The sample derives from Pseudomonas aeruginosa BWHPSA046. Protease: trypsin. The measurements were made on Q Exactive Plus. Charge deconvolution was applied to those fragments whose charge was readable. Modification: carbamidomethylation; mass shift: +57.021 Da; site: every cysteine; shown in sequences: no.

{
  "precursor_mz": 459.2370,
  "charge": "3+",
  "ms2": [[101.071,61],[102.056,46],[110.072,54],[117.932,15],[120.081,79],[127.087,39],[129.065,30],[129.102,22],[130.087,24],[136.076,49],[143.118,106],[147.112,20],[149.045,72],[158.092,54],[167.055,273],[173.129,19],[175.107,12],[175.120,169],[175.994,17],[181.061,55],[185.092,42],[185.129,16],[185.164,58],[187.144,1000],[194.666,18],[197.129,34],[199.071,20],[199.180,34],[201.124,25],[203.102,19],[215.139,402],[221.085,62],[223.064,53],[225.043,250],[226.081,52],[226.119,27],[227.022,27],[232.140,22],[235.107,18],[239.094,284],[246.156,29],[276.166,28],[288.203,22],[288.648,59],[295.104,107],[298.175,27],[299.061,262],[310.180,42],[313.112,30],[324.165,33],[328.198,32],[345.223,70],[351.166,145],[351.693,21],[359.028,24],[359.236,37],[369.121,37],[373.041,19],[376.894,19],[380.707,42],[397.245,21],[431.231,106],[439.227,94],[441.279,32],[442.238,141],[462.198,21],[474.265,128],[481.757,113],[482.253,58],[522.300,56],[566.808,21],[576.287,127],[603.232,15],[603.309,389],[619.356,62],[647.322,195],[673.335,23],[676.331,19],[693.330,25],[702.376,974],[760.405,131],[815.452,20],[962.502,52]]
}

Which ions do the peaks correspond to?
y1 175.120
y2 276.166
y3 439.227
y4 576.287
y4²⁺ 288.648
y5 647.322
y5²⁺ 324.165
y6 760.405
y6²⁺ 380.707
y7²⁺ 431.231
y8 962.502
y8²⁺ 481.757
y10²⁺ 566.808
y1-NH3 158.092
b2-H2O 226.081
a1 102.056
Imm-H 110.072
Imm-Y 136.076

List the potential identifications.
ENGLTTLAHYTR (0.99)

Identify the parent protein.
NAD/NADP-dependent betaine aldehyde dehydrogenase (betB, Q9HTJ1), residues 464 to 475.

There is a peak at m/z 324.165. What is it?
m/z 324.165 is assigned as y5²⁺, that is, the last 5 residues (AHYTR), charge 2+.

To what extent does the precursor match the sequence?
The mass error is 0.0 ppm, as the calculated m/z is 459.2370.